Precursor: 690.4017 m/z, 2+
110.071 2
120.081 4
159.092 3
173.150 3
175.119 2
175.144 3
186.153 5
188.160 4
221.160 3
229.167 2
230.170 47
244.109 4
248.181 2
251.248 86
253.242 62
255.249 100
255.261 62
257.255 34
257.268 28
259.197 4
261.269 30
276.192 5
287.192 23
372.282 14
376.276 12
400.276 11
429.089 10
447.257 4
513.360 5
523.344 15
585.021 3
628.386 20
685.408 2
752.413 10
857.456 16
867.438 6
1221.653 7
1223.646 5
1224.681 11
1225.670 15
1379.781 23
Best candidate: (tmt)-GLLDGGDFK(tmt)
Match confidence: near certain, 99%
Mods: a TMT 6/10/11-plex tag on the N-terminus and a TMT 6/10/11-plex tag on K9
Mass error: +1.9 ppm
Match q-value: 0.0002
Protein match: Keratin 18b (A0A3Q2G5H7)
Taxon: Cyprinodon variegatus
Observed mass: 1378.789 Da
Annotated peaks:
  230.170 intact tag
  287.192 b1
  628.386 b4
  857.456 b7
  523.344 y2
  372.282 a2
  376.276 y1
  400.276 b2
  752.413 y5
  867.438 y6
  513.360 b3
  120.081 imm(F)
  259.197 a1
  685.408 b5

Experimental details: organism=Cyprinodon variegatus. Proteins were digested with trypsin. The measurements were made on LTQ Orbitrap Elite.